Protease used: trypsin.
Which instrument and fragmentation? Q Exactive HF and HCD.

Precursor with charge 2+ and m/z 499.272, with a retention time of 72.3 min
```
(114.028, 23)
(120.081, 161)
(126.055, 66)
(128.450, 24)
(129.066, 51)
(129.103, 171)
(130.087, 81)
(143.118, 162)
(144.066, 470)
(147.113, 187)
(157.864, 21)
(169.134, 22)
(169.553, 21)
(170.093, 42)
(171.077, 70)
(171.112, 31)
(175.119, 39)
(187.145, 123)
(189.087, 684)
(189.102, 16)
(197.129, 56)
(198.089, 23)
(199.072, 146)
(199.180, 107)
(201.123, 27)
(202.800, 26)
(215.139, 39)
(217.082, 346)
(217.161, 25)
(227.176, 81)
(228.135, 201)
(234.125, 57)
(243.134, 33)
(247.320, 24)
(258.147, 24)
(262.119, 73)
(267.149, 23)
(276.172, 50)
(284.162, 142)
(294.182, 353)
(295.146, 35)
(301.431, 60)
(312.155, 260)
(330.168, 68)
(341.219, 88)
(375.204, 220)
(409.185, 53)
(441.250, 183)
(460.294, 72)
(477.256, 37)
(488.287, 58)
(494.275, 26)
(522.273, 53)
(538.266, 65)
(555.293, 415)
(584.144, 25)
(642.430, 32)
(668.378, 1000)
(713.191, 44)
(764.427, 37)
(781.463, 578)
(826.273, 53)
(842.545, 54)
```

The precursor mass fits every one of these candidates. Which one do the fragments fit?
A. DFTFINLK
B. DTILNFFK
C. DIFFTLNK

Answer B: DTILNFFK. Matched fragment ions of the b and y series: 1 for A, 8 for B and 1 for C.

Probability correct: 99%
Peak assignments:
120.08,imm. F
129.10,y(1)-18
130.09,y(1)-17
147.11,y(1)
187.15,TI-28 internal
189.09,a(2)
197.13,TI-18 internal
199.07,b(2)-18
199.18,IL-28 internal
215.14,TI internal
217.08,b(2)
227.18,IL internal
228.14,LN internal
234.13,NF-28 internal
262.12,NF internal
267.15,FF-28 internal
276.17,y(2)-18
294.18,y(2)
295.15,FF internal
312.16,b(3)-18
330.17,b(3)
341.22,ILN internal
375.20,LNF internal
409.19,NFF internal
441.25,y(3)
488.29,ILNF internal
522.27,LNFF internal
538.27,y(4)-17
555.29,y(4)
668.38,y(5)
781.46,y(6)